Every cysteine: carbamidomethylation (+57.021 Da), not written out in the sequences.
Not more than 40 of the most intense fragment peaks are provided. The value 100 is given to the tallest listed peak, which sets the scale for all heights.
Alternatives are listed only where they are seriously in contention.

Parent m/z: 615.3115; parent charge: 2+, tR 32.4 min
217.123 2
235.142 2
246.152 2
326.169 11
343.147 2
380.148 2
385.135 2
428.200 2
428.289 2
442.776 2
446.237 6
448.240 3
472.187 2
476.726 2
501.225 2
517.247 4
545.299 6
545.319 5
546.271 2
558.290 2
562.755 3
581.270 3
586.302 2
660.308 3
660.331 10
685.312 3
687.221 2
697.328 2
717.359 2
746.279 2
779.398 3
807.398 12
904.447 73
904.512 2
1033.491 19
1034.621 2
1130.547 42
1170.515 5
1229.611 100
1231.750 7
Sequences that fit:
- VPEPFDVAEAR (firm)
Monoisotopic mass: 1228.6088 Da
Precursor mass error: -0.3 ppm
Explained intensity: 80%
Bonds covered: 8 of 10
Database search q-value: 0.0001
Species: Caulobacter vibrioides
Neutral mass: 1228.608 Da
Matched peaks: 246.15 (y(2)); 326.17 (b(3)); 446.24 (y(4)); 517.25 (y(9)++); 545.30 (y(5)); 660.33 (y(6)); 685.31 (b(6)); 807.40 (y(7)); 904.45 (y(8)); 1033.49 (y(9)); 1130.55 (y(10)); 1229.61 (precursor)

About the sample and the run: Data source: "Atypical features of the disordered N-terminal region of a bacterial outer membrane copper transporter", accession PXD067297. Organism: Caulobacter vibrioides NA1000. Sample conditions: strain: NA1000; medium: PYE. Protease for the digest: trypsin. Instrument for these spectra: timsTOF Pro.